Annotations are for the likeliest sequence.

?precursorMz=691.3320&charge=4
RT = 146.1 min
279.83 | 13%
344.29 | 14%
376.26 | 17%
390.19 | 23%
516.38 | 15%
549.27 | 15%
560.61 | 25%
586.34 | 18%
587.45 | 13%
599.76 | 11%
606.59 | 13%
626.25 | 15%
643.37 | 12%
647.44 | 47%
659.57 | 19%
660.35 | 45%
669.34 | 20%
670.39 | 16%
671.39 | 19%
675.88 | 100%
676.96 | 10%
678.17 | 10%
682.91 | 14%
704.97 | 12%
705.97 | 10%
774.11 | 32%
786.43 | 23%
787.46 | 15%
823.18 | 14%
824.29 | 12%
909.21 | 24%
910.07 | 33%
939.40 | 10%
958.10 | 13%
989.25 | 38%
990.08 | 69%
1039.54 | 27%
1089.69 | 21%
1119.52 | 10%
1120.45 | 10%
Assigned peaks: 939.40 -> y7; 704.97 -> y11^2+; 823.18 -> y13^2+; 549.27 -> y13^3+; 909.21 -> y15^2+; 606.59 -> y15^3+; 989.25 -> y16^2+; 390.19 -> b1; 586.34 -> b3; 786.43 -> b5; 647.44 -> b15^3+; 787.46 -> b5 13C
Proposed sequence: [+229.1629]-C[+57.0215]PVTVC[+57.0215]GDVHGQFHDLM[+15.9949]ELFR
Est. probability: 99%
Mods: a TMT 6/10/11-plex tag on the N-terminus, carbamidomethylation on C1, carbamidomethylation on C6 and oxidation on M17; Molecular formula: C117[13C]4H185N32[15N]O35S3; Monoisotopic mass: 2761.2978 Da; Cleavages seen: 8 of 20; Neutral mass: 2761.299 Da

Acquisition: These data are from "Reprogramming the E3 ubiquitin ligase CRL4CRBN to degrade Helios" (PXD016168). The biological material was derived from Homo sapiens. Experimental condition: run type: fraction series; strain: Jurkat; material: cells; health: T-cell acute lymphoblastic leukemia cell line; time: 4 hours; tmt channels: vehicle (DMSO) x3, ALV1 1 µM, ALV2 1 µM; fraction: 5. Protease used: trypsin. Instrument: Orbitrap Fusion Lumos, CID. Expect fragment mass errors of up to 0.5 m/z.